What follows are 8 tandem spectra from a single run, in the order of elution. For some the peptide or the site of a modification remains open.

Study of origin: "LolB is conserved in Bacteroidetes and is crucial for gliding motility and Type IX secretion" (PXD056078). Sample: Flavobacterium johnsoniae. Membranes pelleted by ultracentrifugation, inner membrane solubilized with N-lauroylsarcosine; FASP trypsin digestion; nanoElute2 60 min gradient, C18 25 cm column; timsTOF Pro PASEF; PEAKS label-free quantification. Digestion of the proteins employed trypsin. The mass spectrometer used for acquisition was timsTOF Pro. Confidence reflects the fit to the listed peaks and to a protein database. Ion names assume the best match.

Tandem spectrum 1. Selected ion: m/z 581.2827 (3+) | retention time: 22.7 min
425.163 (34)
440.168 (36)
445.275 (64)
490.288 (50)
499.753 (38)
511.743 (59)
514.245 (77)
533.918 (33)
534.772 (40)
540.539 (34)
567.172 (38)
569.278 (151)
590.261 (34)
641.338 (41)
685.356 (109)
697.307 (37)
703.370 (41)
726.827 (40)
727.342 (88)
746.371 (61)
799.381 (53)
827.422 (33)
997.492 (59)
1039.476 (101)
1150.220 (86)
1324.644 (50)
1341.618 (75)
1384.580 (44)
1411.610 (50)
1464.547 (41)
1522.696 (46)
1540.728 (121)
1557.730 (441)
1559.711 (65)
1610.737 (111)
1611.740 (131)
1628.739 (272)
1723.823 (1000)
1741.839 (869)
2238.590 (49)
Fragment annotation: nothing assigned
Suggested sequence: no peptide assigned
Measured neutral mass: 1740.826 Da

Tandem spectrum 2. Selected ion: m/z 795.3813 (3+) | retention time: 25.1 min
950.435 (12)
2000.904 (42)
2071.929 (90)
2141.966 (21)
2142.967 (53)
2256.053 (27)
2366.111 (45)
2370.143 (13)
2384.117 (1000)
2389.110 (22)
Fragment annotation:
y16++: 950.435
y17: 2000.904
y18: 2071.929
y19: 2142.967
y20: 2256.053
prec: 2384.117
Suggested sequence: AGLAATAESYKQHNQDLINSSK with a calcium ion in place of two protons (+37.947 Da) (unlocalised)
How sure: tentative
Next best: none in contention
Measured neutral mass: 2383.122 Da

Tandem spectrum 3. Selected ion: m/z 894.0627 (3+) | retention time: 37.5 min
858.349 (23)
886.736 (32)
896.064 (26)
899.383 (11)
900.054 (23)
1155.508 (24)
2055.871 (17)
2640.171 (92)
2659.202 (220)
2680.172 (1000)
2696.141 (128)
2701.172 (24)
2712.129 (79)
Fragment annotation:
y8: 858.349
y11: 1155.508
y19: 2055.871
prec: 2680.172
Suggested sequence: LGGSYFNQTASTEFPTVGGHDAMDR with a sodium ion in place of a proton (+21.982 Da) (unlocalised)
How sure: tentative
Next best: none in contention
Measured neutral mass: 2679.166 Da

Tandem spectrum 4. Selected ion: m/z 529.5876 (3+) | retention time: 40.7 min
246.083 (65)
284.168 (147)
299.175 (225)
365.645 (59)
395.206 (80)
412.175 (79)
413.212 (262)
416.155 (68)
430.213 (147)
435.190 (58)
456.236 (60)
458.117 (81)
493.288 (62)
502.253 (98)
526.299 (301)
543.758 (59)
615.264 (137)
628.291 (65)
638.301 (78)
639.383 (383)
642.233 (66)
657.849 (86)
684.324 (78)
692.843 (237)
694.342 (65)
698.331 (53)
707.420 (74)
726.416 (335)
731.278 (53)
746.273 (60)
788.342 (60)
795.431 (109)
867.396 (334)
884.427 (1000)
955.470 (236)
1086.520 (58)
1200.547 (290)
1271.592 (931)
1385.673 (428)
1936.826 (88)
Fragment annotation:
y2: 284.168
y3: 413.212
y4: 526.299
y5: 639.383
y9: 1086.520
y9++: 543.758
y10: 1200.547
y11: 1271.592
y12++: 692.843
y3-H2O: 395.206
y12-NH3++: 684.324
int(MLAN): 430.213
Suggested sequence: AMLANM[Oxidation]AC[Carbamidomethyl]S[Dehydrated]LIEHK
How sure: doubtful
Next best: none in contention
Measured neutral mass: 1585.741 Da

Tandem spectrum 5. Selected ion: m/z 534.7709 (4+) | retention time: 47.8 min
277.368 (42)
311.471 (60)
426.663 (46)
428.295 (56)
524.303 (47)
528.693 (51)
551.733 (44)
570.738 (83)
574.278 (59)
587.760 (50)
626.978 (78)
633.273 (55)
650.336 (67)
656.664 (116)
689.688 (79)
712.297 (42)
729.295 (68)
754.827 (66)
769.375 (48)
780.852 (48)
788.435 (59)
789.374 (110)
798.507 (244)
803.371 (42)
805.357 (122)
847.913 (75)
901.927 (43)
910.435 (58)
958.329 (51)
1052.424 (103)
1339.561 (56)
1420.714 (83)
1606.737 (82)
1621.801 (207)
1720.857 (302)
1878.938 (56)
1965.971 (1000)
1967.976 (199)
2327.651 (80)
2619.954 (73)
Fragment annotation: nothing assigned
Suggested sequence: not identified
Measured neutral mass: 2135.054 Da

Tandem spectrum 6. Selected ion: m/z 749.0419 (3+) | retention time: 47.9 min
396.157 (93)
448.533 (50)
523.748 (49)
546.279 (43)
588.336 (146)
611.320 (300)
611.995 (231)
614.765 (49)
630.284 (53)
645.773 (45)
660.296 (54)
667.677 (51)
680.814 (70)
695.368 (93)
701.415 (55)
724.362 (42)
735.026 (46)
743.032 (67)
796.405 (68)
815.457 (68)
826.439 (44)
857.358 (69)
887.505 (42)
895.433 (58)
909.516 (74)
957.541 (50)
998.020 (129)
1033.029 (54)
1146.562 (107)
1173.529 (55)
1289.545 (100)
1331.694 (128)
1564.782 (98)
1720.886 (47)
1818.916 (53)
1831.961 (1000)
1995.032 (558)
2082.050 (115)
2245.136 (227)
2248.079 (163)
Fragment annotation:
y6: 588.336
y7: 701.415
y8: 815.457
y10: 957.541
y15: 1564.782
y18: 1831.961
y18+++: 611.320
y19: 1995.032
y19++: 998.020
y20: 2082.050
y20-NH3++: 1033.029
b3-H2O: 396.157
prec-H2O+++: 743.032
Suggested sequence: YSYPGIEQTLNAANLEAAVAK with a sodium ion in place of a proton (+21.982 Da); the site is not settled
How sure: tentative
Next best: none in contention
Measured neutral mass: 2244.104 Da

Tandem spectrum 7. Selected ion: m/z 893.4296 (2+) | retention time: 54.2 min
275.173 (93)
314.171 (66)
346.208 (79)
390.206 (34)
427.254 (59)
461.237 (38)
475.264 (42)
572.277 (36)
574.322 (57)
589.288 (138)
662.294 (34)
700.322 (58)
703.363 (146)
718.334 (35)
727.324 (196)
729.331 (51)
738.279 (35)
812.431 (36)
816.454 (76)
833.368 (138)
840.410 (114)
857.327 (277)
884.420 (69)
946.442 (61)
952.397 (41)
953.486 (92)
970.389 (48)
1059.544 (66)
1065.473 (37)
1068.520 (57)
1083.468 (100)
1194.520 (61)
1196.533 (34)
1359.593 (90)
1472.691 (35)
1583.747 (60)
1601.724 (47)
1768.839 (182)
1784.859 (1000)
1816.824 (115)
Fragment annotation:
y3: 275.173
y4: 346.208
y6: 589.288
y7: 718.334
y8: 833.368
y9: 946.442
y10: 1059.544
y12: 1359.593
y13: 1472.691
y14: 1601.724
b3: 314.171
b4: 427.254
b5: 574.322
b6: 727.324
b7: 840.410
b8: 953.486
b9: 1068.520
y6-NH3: 572.277
y7-H2O: 700.322
y11-H2O: 1194.520
y14-H2O: 1583.747
prec-H2O++: 884.420
Suggested sequence: ALELFELIDENEAAGK plus an aluminium ion in place of three protons (+23.958 Da), site not determined
How sure: fairly confident
Next best: none in contention
Protein's organism: Flavobacterium johnsoniae
Measured neutral mass: 1784.845 Da

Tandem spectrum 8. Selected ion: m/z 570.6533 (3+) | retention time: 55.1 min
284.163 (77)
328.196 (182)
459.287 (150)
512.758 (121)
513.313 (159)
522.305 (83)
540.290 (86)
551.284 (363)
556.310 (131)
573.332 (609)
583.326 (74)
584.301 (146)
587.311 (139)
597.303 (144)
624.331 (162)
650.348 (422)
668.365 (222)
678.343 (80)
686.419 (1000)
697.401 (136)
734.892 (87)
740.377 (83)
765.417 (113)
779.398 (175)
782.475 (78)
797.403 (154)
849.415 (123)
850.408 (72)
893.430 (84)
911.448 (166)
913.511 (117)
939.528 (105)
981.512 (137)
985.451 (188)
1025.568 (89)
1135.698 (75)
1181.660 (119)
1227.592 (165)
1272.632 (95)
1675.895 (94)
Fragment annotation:
y4: 459.287
y5: 573.332
y6: 686.419
b3: 284.163
b7: 668.365
b8: 797.403
b9: 911.448
y3-H2O: 328.196
y5-NH3: 556.310
y7-NH3: 782.475
y9-NH3: 1025.568
y11-NH3: 1181.660
b6-H2O: 551.284
b7-H2O: 650.348
b8-H2O: 779.398
b9-H2O: 893.430
Suggested sequence: T[Dehydrated]SLVEGVENILNLQAK
How sure: doubtful
Next best: TS[Dehydrated]LVEGVENILNLQAK [doubtful]; TSLVE[Dehydrated]GVENILNLQAK [doubtful]
Same sequence; the site is what is uncertain.
Measured neutral mass: 1708.938 Da